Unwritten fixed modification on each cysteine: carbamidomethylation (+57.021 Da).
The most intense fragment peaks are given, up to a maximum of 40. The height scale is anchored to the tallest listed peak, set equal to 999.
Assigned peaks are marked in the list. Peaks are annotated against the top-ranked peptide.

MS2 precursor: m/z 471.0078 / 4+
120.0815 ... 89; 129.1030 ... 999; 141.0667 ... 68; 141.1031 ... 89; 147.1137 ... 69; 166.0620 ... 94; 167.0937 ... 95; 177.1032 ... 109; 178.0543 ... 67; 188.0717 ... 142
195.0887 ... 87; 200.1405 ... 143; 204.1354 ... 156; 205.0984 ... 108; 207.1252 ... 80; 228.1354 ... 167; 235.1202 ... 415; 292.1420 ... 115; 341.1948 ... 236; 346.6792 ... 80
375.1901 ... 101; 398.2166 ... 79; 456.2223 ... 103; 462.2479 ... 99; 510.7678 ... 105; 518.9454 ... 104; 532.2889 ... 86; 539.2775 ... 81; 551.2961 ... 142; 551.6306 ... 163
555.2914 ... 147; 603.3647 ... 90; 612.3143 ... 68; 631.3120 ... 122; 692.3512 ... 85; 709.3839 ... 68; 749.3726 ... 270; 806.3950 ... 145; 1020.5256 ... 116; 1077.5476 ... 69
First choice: no peptide assigned
Neutral mass: 1880.002 Da

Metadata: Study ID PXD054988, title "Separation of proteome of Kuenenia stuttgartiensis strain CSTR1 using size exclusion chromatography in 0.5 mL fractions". Source species: Candidatus Kuenenia stuttgartensis. Experimental condition: run type: fraction series; strain: CSTR1; material: cell extract; extract: size exclusion fraction F18 (0.5 mL); fraction: F18. The peptides result from digestion with trypsin. MS/MS on Orbitrap Fusion, fragmentation by HCD.